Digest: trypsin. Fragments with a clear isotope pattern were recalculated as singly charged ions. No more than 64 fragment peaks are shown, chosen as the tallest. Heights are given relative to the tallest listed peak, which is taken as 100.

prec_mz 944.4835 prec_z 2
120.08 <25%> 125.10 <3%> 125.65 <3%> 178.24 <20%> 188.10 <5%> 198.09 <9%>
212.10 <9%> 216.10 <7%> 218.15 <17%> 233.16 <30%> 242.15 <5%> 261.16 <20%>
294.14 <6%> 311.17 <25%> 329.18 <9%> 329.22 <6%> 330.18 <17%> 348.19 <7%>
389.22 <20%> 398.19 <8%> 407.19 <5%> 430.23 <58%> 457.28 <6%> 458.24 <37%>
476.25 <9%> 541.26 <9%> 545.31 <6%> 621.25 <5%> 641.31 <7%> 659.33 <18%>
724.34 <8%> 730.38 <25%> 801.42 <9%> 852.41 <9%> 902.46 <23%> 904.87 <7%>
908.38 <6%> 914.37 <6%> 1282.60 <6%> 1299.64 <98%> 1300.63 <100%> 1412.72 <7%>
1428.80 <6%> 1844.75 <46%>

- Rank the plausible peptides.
  FLQSLPNWTAATQPDAK
Reliability: 99%

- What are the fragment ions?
  Imm-F at 120.08 | QS-CO internal at 188.10 | QS-H2O internal at 198.09 | PN internal at 212.10 | QS internal at 216.10 | y2 at 218.15 | a2 at 233.16 | LQ internal at 242.15 | b2 at 261.16 | LQS-H2O internal at 311.17 | LQS internal at 329.18 | b3 at 389.22 | PNW internal at 398.19 | y4 at 430.23 | b4-H2O at 458.24 | b4 at 476.25 | y5-NH3 at 541.26 | y12-H2O^2+ at 641.31 | y6 at 659.33 | y7 at 730.38 | y8 at 801.42 | y9 at 902.46 | y12-NH3 at 1282.60 | y12 at 1299.64 | y13 at 1412.72

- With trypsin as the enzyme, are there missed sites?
  None present.

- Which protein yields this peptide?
  Exocyst complex component Sec8 (LOC113495324, A0A7E5VNP9, Trichoplusia ni), residues 612 to 628.

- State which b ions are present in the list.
  b2, b3 and b4.